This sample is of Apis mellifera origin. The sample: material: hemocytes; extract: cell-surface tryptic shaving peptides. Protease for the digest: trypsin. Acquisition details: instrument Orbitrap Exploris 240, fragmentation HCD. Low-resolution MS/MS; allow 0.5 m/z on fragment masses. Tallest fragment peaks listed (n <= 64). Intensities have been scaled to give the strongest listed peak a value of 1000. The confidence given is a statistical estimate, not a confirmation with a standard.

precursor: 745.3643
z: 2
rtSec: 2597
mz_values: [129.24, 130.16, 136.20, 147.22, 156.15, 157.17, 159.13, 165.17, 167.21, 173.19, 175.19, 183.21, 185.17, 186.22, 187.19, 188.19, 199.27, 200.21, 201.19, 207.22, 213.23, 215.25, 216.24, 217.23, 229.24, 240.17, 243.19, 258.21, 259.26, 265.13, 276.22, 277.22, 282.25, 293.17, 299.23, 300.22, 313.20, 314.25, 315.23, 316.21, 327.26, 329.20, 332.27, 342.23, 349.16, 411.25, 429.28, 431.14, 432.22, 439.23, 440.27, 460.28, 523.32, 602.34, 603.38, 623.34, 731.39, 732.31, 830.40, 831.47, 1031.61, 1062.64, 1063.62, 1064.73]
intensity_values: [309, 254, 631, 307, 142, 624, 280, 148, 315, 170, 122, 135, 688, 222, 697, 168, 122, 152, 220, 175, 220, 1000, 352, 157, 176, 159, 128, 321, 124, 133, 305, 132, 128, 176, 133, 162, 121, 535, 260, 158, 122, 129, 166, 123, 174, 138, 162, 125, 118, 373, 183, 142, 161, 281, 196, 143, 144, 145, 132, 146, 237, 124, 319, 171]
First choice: PSFQSLVEYYEK
Estimated probability: 99%
Modified residues: none
Chemical formula: C70H100N14O22
Cleavages seen: 9 of 11
Source protein: Apolipophorins (LOC408961, A0A7M7SQ18)
Location: 2484-2495
Taxon: Apis mellifera
Order not shown by the fragments: P1-S2, S5-L6
Identified fragments: y1+ = 147.22, y2+ = 276.22, y3+ = 439.23, y4+ = 602.34, y5+ = 731.39, y6+ = 830.40, b2+ = 185.17, b3+ = 332.27, b4+ = 460.28, y1-H2O+ = 129.24, y2-H2O+ = 258.21, b2-H2O+ = 167.21, b3-H2O+ = 314.25, a2+ = 157.17, imm(Y) = 136.20